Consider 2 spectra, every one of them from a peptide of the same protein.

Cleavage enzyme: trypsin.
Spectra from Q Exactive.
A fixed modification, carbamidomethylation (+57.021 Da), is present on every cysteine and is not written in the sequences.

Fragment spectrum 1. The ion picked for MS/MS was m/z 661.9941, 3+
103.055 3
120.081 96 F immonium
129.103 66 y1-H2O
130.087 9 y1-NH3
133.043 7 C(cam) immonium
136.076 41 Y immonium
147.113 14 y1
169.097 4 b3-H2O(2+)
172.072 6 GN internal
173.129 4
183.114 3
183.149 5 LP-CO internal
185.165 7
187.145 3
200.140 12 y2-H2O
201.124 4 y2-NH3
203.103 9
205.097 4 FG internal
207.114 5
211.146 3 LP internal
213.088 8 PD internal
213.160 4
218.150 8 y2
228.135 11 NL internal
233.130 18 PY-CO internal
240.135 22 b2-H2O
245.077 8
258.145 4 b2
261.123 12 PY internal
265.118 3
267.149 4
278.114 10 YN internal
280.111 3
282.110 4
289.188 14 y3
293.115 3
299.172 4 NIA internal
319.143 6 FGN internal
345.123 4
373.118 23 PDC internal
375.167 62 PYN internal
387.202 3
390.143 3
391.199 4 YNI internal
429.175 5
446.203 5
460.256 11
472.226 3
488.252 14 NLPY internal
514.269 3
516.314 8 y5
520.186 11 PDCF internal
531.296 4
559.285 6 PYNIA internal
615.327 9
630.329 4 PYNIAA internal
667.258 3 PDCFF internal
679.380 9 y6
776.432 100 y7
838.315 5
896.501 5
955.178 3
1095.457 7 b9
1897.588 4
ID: EKPDCFFGNLPYNIAAK
How sure: 0.99

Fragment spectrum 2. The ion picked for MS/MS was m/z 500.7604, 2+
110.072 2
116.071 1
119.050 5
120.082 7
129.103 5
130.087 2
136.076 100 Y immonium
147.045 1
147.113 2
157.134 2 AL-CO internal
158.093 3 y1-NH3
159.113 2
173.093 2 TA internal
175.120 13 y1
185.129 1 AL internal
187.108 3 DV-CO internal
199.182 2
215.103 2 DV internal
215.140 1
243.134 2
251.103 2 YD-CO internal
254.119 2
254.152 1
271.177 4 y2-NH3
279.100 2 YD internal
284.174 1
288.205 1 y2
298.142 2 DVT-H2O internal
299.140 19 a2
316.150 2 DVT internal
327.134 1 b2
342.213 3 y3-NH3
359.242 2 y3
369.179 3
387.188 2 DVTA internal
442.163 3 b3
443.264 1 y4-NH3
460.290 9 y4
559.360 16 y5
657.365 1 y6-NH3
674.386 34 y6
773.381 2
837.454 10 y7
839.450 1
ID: YYDVTALR
How sure: 0.99

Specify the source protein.
Ribosomal RNA small subunit methyltransferase A (rsmA, A0A0B7GT92, Treponema phagedenis).

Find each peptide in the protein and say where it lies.
EKPDCFFGNLPYNIAAK (115-131), YYDVTALR (177-184).

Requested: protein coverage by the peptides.
The coverage comes to 25 of 287 residues, or 9%.